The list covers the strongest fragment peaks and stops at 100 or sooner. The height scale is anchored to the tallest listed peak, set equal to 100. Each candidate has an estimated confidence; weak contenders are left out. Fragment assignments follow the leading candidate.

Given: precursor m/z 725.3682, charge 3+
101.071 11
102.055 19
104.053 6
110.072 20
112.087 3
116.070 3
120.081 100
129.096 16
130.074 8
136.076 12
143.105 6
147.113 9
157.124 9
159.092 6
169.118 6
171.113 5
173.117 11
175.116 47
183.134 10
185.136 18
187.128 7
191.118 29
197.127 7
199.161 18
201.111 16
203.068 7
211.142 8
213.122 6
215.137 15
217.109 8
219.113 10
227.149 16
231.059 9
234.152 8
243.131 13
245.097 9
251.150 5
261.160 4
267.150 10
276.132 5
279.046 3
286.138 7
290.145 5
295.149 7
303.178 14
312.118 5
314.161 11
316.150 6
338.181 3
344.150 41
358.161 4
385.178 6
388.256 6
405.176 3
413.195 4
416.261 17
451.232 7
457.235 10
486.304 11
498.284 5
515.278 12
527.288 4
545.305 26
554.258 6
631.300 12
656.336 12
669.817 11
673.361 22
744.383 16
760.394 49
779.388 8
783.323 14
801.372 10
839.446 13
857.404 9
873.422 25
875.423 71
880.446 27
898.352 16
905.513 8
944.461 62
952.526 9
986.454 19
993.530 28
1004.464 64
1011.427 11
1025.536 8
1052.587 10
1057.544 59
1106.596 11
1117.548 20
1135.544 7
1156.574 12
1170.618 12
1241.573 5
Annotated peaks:
m/z 120.08: F immonium
m/z 875.42: y7
m/z 1004.46: y8
m/z 944.46: b9
m/z 1057.54: b10
m/z 760.39: y6
m/z 175.12: y1
m/z 191.12: a2
m/z 545.31: y4
m/z 873.42: b8
m/z 673.36: y5
m/z 110.07: H immonium
m/z 1117.55: y9
m/z 102.06: E immonium
m/z 986.45: y8-H2O
m/z 416.26: y3
m/z 744.38: b7
m/z 303.18: y2
m/z 631.30: b6
m/z 1170.62: b11
m/z 656.34: y5-NH3
m/z 101.07: Q immonium
m/z 219.11: b2
m/z 857.40: y7-H2O
m/z 203.07: int DS
m/z 451.23: int AHLE
m/z 316.15: b6^2
m/z 251.15: int HL
m/z 276.13: b3
m/z 527.29: y4-H2O
m/z 413.20: int GFAH
m/z 358.16: int LED
m/z 112.09: R-NH3 immonium
Possible peptides:
* AFGFAHLEALLEDSQELQR | almost certain
Modifications: none
Theoretical neutral mass: 2173.0804 Da
Mass error: +1.1 ppm
Explained intensity: 56%
Cleavages seen: 15 of 18
From protein: ubiquitinyl hydrolase 1 (OTUB1, A0A8V0X5G9)
Protein positions: 166-184
Taxon: Gallus gallus
Stretches of unproven order: A1-F2, F4-H6

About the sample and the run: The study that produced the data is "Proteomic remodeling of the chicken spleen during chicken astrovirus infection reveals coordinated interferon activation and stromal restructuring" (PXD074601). The sample is from Gallus gallus. Conditions of this sample: strain: specific-pathogen-free White Leghorn; material: spleen; time: 4 days post-infection. Digestion protease: trypsin. Data were collected on Q Exactive.